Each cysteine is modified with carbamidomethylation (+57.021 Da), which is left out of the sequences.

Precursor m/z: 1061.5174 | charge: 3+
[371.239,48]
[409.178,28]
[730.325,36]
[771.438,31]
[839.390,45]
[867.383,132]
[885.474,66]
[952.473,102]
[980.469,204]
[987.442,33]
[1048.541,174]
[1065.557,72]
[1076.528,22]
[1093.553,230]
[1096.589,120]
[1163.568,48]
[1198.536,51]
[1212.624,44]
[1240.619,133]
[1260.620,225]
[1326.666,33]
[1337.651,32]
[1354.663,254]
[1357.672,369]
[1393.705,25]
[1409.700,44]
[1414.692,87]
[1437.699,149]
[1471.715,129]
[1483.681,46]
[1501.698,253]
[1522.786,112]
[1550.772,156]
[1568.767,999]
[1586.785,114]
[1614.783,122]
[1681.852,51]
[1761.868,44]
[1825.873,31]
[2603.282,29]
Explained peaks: {"y3+": 371.239, "b6+": 730.325, "y7+": 771.438, "a7+": 839.390, "b7+": 867.383, "y8+": 885.474, "a8+": 952.473, "b8+": 980.469, "y9+": 1048.541, "a9+": 1065.557, "b9-NH3+": 1076.528, "b9+": 1093.553, "y10+": 1163.568, "a10+": 1212.624, "b10+": 1240.619, "y11+": 1260.620, "a11+": 1326.666, "b11+": 1354.663, "y12+": 1357.672, "y13+": 1414.692, "b12-CH4SO+": 1437.699, "y14+": 1471.715, "b12-H2O+": 1483.681, "b12+": 1501.698, "y15+": 1568.767, "a13+": 1586.785, "b13+": 1614.783, "y16+": 1681.852, "b16+": 1825.873}
Sequence: WDRGTNHLLFNM(ox)LPGGPPDYNTALDVPR
Reliability: very high, 99%
Modified residues: oxidation on M12
Theoretical neutral mass: 3181.5404 Da
Explained intensity: 86%
From protein: Exostosin-2 (EXT2, Q93063)
Organism: Homo sapiens

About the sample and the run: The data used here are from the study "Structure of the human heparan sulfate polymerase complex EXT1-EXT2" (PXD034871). Taxonomy: Homo sapiens. Sample details: strain: FreeStyle 293-F; material: purified recombinant protein complex (EXT1-EXT2); genotype: co-expression of N-terminally truncated EXT1 and EXT2 (His-tagged, secreted); extract: in-gel trypsin digest. Proteins were cut into peptides with trypsin. The experiment used Q Exactive as its mass spectrometer.